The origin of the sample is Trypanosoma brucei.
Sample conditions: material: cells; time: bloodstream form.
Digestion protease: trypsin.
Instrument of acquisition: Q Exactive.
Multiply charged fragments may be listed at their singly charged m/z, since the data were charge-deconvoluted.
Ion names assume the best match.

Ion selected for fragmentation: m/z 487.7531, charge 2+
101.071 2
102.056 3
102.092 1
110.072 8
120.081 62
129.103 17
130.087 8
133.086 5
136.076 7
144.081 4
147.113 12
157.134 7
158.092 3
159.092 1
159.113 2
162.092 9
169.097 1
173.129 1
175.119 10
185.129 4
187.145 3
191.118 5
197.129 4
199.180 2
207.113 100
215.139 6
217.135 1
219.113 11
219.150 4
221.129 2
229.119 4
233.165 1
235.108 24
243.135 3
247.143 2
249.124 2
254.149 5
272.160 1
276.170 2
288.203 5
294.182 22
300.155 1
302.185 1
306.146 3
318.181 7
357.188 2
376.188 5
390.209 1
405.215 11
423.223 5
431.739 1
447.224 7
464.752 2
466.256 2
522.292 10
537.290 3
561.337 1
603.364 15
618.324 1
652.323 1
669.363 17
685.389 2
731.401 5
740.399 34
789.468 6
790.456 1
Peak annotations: y1 147.113, y2 294.182, y3 423.223, y4 522.292, y5 669.363, y6 740.399, b2 235.108, b3 306.146, y1-H2O 129.103, y1-NH3 130.087, y2-H2O 276.170, y3-H2O 405.215, a2 207.113, internal FA-CO 191.118, internal FA 219.113, internal FV-CO 219.150, internal VE 229.119, internal FV 247.143, internal AFV 318.181, internal FVE 376.188, internal AFVE 447.224, E immonium 102.056, F immonium 120.081
Hits: {"SFAFVEFK": 0.99}
Modifications: none
Molecular formula: C49H67N9O12
Matched intensity: 72%
Bond coverage: 6 of 7
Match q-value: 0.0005
Species: Trypanosoma brucei
Observed mass: 973.492 Da
Stretches of unproven order: S1-F2